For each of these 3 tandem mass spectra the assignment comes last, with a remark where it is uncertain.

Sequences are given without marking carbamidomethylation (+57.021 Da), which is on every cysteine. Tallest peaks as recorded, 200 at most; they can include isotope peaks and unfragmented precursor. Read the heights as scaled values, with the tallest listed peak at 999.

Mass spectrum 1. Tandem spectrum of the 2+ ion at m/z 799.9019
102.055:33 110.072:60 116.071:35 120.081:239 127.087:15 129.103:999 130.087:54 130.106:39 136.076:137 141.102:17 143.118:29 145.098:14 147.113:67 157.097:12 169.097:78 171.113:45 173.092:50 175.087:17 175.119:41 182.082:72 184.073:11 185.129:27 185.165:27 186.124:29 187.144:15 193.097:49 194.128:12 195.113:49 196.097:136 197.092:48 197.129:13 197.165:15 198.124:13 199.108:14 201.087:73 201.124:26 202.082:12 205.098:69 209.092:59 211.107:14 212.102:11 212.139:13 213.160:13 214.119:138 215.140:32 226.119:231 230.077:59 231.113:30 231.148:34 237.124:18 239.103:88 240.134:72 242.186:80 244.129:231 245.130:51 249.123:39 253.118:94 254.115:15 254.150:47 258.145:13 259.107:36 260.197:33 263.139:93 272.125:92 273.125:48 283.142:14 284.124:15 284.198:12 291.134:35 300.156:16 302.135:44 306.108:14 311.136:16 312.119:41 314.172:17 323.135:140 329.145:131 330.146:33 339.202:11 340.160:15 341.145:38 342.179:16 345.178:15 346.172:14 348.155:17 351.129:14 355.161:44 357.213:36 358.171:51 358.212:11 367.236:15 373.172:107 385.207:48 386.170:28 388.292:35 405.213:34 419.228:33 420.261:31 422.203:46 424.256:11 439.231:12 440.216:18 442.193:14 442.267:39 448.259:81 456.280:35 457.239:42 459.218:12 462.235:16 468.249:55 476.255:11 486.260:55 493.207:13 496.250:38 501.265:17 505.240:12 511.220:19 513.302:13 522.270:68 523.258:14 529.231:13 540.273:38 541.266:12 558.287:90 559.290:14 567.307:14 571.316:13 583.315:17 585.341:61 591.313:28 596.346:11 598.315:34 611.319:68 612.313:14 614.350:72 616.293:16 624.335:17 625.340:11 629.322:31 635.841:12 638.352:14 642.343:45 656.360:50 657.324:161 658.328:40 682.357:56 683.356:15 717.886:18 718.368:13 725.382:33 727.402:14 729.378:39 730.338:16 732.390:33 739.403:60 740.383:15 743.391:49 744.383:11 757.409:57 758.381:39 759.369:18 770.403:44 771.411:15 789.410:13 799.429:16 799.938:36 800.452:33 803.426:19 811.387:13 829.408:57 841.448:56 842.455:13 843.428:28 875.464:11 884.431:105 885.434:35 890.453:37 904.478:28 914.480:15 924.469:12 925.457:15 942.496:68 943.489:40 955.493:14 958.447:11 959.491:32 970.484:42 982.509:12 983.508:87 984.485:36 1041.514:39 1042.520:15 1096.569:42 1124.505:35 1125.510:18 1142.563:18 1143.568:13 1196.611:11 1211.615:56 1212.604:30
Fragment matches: none
Top hit: no peptide assigned

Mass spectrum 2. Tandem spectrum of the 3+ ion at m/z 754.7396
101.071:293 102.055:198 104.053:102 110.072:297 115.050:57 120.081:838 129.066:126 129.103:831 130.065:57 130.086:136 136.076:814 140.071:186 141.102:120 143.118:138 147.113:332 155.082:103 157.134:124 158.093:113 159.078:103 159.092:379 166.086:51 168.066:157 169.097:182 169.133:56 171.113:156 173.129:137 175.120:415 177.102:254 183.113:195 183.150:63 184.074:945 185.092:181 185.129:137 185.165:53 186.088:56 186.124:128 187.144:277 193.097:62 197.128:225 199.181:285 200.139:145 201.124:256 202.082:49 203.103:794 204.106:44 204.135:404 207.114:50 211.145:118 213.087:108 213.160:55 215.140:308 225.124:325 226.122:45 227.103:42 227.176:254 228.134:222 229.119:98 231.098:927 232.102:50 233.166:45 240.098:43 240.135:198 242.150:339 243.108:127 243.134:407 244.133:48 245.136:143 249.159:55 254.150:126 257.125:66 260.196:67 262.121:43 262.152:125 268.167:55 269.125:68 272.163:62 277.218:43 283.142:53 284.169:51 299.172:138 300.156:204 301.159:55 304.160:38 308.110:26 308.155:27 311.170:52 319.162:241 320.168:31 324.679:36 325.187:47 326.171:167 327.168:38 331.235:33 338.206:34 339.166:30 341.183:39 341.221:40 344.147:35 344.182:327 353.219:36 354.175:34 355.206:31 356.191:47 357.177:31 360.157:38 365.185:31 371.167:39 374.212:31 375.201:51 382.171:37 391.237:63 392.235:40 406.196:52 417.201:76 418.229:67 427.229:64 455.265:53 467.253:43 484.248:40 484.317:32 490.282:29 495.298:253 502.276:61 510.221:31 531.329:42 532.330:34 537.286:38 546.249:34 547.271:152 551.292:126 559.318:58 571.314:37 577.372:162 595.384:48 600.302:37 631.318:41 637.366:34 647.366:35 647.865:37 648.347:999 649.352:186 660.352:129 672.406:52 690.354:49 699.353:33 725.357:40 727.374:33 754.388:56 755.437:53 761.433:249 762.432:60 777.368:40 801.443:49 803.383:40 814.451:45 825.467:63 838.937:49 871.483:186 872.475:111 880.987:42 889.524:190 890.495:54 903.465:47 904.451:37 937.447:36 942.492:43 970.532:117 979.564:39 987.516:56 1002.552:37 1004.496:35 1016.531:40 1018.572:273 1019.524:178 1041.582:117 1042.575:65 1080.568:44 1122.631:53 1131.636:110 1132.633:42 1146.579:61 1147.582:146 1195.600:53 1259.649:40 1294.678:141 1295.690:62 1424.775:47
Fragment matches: 102.06 imm. E, 104.05 imm. M, 129.10 y1-H2O, 130.09 y1-NH3, 147.11 y1, 186.12 y2-H2O, 203.10 a2, 204.11 a2 isotope, 204.14 y2, 213.09 b2-H2O, 231.10 b2, 232.10 b2 isotope, 319.16 y3, 320.17 y3 isotope, 326.17 b3-H2O, 344.15 internal-EVD, 344.18 b3, 360.16 internal-DML, 417.20 internal-TLSD, 418.23 y4, 547.27 y5, 660.35 y6, 838.94 y15++, 903.47 y16++, 1019.52 y9
Top hit: TELLETLSDIKDMLIEVDGK (confidence 0.90)
Mass error: +11.4 ppm | Intensity explained: 23% | Bonds covered: 11 of 19

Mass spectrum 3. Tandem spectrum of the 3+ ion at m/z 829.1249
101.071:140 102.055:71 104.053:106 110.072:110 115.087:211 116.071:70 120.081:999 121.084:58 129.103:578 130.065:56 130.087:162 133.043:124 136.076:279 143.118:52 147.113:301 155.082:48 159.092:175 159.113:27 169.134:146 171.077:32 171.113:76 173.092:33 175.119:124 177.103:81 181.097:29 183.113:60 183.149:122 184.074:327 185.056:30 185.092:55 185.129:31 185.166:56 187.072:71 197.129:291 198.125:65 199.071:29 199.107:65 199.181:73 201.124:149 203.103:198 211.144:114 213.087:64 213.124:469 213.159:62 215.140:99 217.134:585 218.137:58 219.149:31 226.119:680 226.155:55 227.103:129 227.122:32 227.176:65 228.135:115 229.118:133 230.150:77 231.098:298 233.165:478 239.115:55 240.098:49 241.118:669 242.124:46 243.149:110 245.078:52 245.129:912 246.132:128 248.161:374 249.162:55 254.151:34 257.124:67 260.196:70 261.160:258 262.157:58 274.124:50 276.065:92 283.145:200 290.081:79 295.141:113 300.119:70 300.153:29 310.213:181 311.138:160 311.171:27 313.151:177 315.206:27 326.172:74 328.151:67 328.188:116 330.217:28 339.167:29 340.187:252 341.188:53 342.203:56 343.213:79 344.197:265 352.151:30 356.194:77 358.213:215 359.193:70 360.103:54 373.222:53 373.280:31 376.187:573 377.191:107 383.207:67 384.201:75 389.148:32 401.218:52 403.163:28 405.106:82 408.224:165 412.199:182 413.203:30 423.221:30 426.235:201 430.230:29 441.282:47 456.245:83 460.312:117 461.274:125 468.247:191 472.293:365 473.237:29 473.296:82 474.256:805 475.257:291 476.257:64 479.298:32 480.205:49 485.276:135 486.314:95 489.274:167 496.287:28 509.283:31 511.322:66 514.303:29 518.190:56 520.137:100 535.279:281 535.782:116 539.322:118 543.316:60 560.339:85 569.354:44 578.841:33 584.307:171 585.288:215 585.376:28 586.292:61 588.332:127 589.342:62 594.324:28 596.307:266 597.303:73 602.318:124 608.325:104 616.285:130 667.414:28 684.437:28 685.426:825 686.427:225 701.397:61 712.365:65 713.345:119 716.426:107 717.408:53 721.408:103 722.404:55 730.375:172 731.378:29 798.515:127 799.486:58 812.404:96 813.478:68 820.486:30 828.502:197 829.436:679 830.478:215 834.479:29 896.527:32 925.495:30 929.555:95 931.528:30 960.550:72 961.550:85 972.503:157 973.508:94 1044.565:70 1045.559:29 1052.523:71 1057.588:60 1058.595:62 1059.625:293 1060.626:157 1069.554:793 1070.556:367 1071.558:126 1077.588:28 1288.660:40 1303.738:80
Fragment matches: none
Top hit: unidentified

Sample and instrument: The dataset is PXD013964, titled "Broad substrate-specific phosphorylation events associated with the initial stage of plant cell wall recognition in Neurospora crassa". Biological source: Neurospora crassa. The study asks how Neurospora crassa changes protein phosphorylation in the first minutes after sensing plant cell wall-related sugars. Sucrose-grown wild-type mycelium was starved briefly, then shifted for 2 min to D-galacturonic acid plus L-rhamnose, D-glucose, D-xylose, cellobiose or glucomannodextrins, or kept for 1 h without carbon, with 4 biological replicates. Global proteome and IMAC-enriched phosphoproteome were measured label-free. Sample details: strain: FGSC 2489; genotype: wild type; medium: Vogel's salts, pre-grown on 2% sucrose; treatment: D-galacturonic acid + L-rhamnose; dose: 1 mM each; time: 2 minute. Enzymatic digestion was performed using trypsin. Acquired on Q Exactive.